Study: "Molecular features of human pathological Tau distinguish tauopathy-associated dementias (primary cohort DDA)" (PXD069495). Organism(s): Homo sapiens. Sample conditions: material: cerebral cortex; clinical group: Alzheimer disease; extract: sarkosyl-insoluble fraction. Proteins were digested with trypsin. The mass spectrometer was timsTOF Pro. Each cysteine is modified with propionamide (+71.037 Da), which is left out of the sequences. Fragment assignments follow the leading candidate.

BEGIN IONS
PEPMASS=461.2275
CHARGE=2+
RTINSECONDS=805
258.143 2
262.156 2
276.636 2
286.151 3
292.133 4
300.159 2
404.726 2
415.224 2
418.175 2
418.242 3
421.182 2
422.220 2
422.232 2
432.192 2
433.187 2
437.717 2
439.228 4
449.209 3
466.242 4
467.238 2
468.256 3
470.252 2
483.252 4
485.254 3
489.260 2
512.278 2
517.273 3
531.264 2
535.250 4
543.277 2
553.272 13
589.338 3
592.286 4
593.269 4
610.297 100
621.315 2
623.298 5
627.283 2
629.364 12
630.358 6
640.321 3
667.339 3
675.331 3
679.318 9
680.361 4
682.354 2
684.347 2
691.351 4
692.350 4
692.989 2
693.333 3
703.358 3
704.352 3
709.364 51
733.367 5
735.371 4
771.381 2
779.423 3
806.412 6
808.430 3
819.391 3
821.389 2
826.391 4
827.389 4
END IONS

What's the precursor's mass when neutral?
First m/z − 1.00728, then × 2: 920.440 Da.

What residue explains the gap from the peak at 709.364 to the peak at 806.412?
The gap amounts to 97.048; the matching residue is proline (P) at residue mass 97.053.

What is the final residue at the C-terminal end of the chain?
Arginine, i.e. R.

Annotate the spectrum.
466.242: y3, 553.272: y4, 610.297: y5, 709.364: y6, 806.412: y7, 286.151: y2-17, 449.209: y3-17, 592.286: y5-18, 593.269: y5-17, 691.351: y6-18

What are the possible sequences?
DPVGSYQR
Est. probability: 99%